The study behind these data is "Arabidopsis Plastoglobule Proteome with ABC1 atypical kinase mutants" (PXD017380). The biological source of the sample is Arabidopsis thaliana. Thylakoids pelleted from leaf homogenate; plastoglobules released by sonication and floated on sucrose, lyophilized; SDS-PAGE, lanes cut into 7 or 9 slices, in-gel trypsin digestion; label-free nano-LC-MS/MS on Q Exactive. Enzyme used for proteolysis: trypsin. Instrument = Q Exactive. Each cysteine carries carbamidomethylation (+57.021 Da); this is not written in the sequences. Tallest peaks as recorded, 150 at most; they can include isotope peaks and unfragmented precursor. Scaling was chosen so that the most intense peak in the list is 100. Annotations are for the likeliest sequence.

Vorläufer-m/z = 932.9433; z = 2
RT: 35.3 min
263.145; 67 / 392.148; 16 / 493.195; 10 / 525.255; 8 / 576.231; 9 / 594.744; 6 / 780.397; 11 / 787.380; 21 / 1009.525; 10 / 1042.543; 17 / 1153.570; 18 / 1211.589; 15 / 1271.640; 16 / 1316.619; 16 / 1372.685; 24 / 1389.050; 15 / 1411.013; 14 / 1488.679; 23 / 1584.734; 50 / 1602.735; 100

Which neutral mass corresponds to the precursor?
The calculation (m/z − 1.00728) × 2 returns 1863.872 Da.

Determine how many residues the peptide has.
It contains 17 residues.

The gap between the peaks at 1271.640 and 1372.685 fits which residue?
Taking the difference yields 101.045, in agreement with threonine (T), residue mass 101.048.

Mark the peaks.
263.145: y2
392.148: b3
493.195: b4
576.231: b5-18
787.380: y7
1042.543: y10
1153.570: y11-17
1271.640: y12
1316.619: b12
1372.685: y13
1488.679: b14
1584.734: b15-18
1602.735: b15

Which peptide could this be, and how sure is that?
FDETTTQGVVHTATNPF
Confidence in the match: 99%